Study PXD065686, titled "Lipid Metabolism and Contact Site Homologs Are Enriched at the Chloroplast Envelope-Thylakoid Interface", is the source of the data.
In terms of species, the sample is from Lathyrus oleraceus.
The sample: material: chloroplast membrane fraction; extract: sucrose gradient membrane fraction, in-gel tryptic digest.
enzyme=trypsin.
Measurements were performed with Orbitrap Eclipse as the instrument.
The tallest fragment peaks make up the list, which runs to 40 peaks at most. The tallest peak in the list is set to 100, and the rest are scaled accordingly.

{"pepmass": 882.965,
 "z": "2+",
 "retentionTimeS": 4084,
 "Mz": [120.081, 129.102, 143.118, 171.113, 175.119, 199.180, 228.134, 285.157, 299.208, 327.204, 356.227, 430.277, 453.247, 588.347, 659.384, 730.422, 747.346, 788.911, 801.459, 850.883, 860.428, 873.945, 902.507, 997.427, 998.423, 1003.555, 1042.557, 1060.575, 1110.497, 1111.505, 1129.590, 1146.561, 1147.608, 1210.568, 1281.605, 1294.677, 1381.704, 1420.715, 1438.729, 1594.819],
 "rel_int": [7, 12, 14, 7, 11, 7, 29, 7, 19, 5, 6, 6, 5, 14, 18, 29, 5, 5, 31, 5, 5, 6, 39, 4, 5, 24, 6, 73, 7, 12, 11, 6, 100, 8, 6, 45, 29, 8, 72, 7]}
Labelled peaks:
  175.119 y1 +R
  430.277 y4 +AAI
  588.347 y6 +SA
  659.384 y7 +A
  730.422 y8 +A
  801.459 y9 +A
  902.507 y10 +T
  1003.555 y11 +T
  1060.575 y12 +G
  1147.608 y13 +S
  1294.677 y14 +F
  1381.704 y15 +S
  1438.729 y16 +G
  1594.819 y18 +GV
  171.113 b2 +AV
  228.134 b3 +G
  327.204 b4 +V
  1042.557 y12-H2O
  1129.590 y13-H2O
  1420.715 y16-H2O
  788.911 y18-H2O²⁺
  453.247 b6-H2O
  143.118 a2
  299.208 a4
  120.081 imm(F)
ID: AVGVGSFSGTTAAASAAAIR, probability 99%
Modifications: none
Intensity explained: 86%
Backbone bonds with an ion: 15 of 19
Source protein: Protein root UVB sensitive 5 (KIW84_034206, A0A9D4Y0P6)
Protein's organism: Pisum sativum
Neutral mass: 1763.915 Da